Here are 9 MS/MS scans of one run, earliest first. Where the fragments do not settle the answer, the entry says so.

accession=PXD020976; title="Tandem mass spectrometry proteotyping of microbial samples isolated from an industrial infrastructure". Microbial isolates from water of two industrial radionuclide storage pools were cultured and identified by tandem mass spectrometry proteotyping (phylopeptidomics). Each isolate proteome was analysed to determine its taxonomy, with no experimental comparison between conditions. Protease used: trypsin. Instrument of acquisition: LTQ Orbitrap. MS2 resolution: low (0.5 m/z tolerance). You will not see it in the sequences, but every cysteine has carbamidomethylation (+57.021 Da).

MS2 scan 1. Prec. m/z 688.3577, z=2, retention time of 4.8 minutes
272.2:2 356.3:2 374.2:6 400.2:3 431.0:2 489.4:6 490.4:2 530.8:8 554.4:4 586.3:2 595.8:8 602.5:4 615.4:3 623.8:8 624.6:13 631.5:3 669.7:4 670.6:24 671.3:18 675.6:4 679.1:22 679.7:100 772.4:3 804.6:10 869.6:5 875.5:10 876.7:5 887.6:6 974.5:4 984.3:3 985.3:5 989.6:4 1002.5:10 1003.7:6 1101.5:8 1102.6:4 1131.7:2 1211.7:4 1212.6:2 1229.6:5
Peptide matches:
1. EGVSKAEADDVKK: 99%
Fragment assignments:
y3 +VKK: 374.2
y4 +D: 489.4
y7 +EAD: 804.6
y8 +A: 875.5
y12^2: 623.8
b8: 772.4
b9 +D: 887.6
b10 +D: 1002.5
b11 +V: 1101.5
y3-H2O: 356.3
b6-H2O: 554.4
b9-H2O: 869.6
b12-H2O: 1211.7
a10: 974.5
parent-H2O^2: 679.7
y4 13C: 490.4
b11 13C: 1102.6

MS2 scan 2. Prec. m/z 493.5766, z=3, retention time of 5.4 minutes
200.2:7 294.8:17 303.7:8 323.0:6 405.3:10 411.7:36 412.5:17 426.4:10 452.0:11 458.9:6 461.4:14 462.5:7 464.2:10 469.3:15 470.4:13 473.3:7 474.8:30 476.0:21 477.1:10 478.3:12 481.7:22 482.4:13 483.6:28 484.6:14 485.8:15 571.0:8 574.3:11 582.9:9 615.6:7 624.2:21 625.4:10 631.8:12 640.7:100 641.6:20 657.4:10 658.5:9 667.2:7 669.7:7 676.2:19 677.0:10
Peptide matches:
1. AKDQVDTDEAMKK: 80%
Fragment assignments:
y5^2: 303.7
y7^2 +TD: 411.7
y8^2 +D: 469.3
y10^2 +QV: 582.9
y11^2 +D: 640.7
b2 +AK: 200.2
b6: 657.4
b12^2: 667.2

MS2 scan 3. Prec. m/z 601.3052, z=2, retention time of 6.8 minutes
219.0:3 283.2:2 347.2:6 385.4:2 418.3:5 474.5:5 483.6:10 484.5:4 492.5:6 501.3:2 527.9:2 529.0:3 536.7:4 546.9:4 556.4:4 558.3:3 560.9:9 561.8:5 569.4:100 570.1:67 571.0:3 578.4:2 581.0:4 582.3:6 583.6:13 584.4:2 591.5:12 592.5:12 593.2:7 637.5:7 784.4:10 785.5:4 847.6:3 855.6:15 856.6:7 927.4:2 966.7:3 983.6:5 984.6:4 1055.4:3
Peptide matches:
1. M(ox)AQAFYAQKK: 98%
Fragment assignments:
y4: 474.5
y5 +Y: 637.5
y6 +F: 784.4
y7 +A: 855.6
y8 +Q: 983.6
y8^2: 492.5
y9^2 +A: 527.9
b2 +M(ox)A: 219.0
b3 +Q: 347.2
b4 +A: 418.3
b8: 927.4
y3-H2O: 385.4
y8-NH3: 966.7
y6 13C: 785.5
y7 13C: 856.6

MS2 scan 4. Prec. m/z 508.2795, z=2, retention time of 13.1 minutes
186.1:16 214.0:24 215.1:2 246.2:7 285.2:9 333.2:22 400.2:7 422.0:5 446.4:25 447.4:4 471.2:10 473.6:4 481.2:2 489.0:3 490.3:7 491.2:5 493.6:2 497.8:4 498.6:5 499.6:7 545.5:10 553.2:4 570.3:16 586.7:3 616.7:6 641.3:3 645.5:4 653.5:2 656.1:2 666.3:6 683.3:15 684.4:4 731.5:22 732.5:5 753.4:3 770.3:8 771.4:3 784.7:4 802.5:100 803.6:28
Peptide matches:
1. NVADAVISAR: 95%
Fragment assignments:
y2 +AR: 246.2
y3 +S: 333.2
y4 +I: 446.4
y5 +V: 545.5
y7 +DA: 731.5
y8 +A: 802.5
b2 +NV: 214.0
b3 +A: 285.2
b4 +D: 400.2
b5 +A: 471.2
b6 +V: 570.3
b7 +I: 683.3
b8 +S: 770.3
b6-NH3: 553.2
b7-NH3: 666.3
b8-NH3: 753.4
a2: 186.1
y4 13C: 447.4
b7 13C: 684.4
y7 13C: 732.5
b8 13C: 771.4
y8 13C: 803.6

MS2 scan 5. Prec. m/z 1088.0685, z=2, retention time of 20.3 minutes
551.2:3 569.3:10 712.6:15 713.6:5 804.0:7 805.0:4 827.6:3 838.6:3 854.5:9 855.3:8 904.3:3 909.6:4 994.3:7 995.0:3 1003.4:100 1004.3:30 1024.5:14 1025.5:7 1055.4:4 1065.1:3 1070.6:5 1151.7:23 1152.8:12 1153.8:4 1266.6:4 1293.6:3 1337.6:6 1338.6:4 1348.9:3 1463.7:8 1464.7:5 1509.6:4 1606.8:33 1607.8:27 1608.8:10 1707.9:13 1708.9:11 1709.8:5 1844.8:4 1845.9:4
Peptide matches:
1. AVPTVTPGDADPLNDPQGVLAK: 99%
Fragment assignments:
y7: 712.6
y8 +D: 827.6
y11 +PLN: 1151.7
y12 +D: 1266.6
y13 +A: 1337.6
y16 +PGD: 1606.8
y16^2: 804.0
y17 +T: 1707.9
y17^2: 854.5
y18^2 +V: 904.3
y20^2 +PT: 1003.4
b6: 569.3
b9 +PGD: 838.6
b10 +A: 909.6
b11 +D: 1024.5
b15: 1463.7
b6-H2O: 551.2
y7 13C: 713.6
b11 13C: 1025.5
y11 13C: 1152.8
y13 13C: 1338.6
b15 13C: 1464.7
y16 13C: 1607.8
y17 13C: 1708.9

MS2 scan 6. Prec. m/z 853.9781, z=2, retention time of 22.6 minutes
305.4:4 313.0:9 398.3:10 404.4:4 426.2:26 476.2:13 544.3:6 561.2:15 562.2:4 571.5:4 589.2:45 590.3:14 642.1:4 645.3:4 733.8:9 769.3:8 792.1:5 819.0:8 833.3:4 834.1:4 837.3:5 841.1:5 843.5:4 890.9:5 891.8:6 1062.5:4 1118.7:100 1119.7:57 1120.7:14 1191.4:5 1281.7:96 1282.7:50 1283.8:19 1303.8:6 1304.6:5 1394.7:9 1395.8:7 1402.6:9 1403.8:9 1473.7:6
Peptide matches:
1. GIAAIYPNYVQIVASK: 98%
Fragment assignments:
y4: 404.4
y6 +QI: 645.3
y10: 1118.7
y11 +Y: 1281.7
y12 +I: 1394.7
y13^2 +A: 733.8
b4: 313.0
b5 +I: 426.2
b6 +Y: 589.2
b10: 1062.5
b12 +QI: 1303.8
b13 +V: 1402.6
b14 +A: 1473.7
a5: 398.3
a6: 561.2
b6 13C: 590.3
y10 13C: 1119.7
y11 13C: 1282.7
b12 13C: 1304.6
y12 13C: 1395.8
b13 13C: 1403.8

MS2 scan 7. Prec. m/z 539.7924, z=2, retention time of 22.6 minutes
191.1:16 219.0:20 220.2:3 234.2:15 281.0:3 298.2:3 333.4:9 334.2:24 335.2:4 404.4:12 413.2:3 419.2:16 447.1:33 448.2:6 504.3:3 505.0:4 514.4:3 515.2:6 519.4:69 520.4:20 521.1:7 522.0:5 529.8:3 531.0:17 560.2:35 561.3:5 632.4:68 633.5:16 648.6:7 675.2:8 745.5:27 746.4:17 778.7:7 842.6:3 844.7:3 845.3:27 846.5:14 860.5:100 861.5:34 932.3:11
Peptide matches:
1. AFDLLDAVSK: 99%
Fragment assignments:
y2 +SK: 234.2
y3 +V: 333.4
y4 +A: 404.4
y5 +D: 519.4
y6 +L: 632.4
y7 +L: 745.5
y8 +D: 860.5
y9^2 +F: 504.3
b2 +AF: 219.0
b3 +D: 334.2
b4 +L: 447.1
b5 +L: 560.2
b6 +D: 675.2
b8 +AV: 845.3
b9 +S: 932.3
y8-H2O: 842.6
a2: 191.1
a4: 419.2
parent-H2O^2: 531.0
b4 13C: 448.2
y5 13C: 520.4
b5 13C: 561.3
y6 13C: 633.5
b8 13C: 846.5
y8 13C: 861.5

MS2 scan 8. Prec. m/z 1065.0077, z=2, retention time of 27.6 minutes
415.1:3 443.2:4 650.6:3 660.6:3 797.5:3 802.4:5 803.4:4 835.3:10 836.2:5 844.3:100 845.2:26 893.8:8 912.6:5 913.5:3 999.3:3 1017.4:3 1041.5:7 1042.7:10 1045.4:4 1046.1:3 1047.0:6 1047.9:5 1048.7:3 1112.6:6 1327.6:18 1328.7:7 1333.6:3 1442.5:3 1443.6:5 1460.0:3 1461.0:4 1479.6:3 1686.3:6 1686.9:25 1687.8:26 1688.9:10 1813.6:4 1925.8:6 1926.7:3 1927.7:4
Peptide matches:
1. IDDVPFDGGTAEDFSFVIGK: 99%
Fragment assignments:
y7: 797.5
y8 +D: 912.6
y9 +E: 1041.5
y10 +A: 1112.6
y13 +GGT: 1327.6
y16 +PFD: 1686.9
y16^2: 844.3
y17^2 +V: 893.8
b4: 443.2
b7 +PFD: 802.4
b10 +GGT: 1017.4
b14: 1479.6
b18: 1925.8
b10-H2O: 999.3
a4: 415.1
y16-H2O^2 or y16-NH3^2: 835.3
y8 13C: 913.5
y13 13C: 1328.7
y16 13C: 1687.8
b18 13C: 1926.7

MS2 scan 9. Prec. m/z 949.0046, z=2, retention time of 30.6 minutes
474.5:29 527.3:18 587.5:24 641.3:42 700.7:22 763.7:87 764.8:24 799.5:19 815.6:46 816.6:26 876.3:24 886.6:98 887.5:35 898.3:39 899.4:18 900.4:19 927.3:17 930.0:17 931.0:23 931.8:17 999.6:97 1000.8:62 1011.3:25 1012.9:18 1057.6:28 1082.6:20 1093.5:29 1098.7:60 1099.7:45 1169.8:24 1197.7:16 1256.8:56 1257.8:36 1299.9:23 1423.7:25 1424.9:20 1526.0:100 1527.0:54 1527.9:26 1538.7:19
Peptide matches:
1. EWRDIVNPATQEVLAR: 45%
Fragment assignments:
y10: 1098.7
y11 +V: 1197.7
b5: 700.7
b6 +V: 799.5
b13: 1538.7
y5 or b4: 587.5
y10 13C: 1099.7